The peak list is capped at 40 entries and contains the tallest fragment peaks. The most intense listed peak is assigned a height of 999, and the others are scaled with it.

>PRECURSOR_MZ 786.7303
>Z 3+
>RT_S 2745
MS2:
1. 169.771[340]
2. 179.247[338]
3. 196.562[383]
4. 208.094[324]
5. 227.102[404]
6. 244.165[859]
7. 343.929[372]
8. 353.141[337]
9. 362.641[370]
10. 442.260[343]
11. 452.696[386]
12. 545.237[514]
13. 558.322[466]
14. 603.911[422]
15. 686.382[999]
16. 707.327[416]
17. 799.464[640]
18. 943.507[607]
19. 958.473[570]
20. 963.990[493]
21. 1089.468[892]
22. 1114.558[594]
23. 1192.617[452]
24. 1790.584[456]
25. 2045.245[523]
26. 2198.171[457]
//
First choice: HTHVQDGEAGGITQQIGATNVPK
Confidence in the match: 90%
Calculated mass: 2357.1724 Da
Error: -1.4 ppm
Matched intensity: 40%
From protein: Eukaryotic translation initiation factor 5B (eif5b, A0A671U8Y3)
Residues: 512-534
Measured neutral mass: 2357.169 Da
Interpreted peaks: y2 244.165, b8 2+ 452.696, b11 2+ 545.237, y5 558.322, y7 686.382, b14-H2O 2+ 707.327, y8 799.464, b11 1089.468

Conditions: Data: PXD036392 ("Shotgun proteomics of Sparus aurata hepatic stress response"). The specimen is from Sparus aurata. The sample: material: liver; trial: overcrowding; time: 54 days. The peptides result from digestion with trypsin. Which instrument? Q Exactive.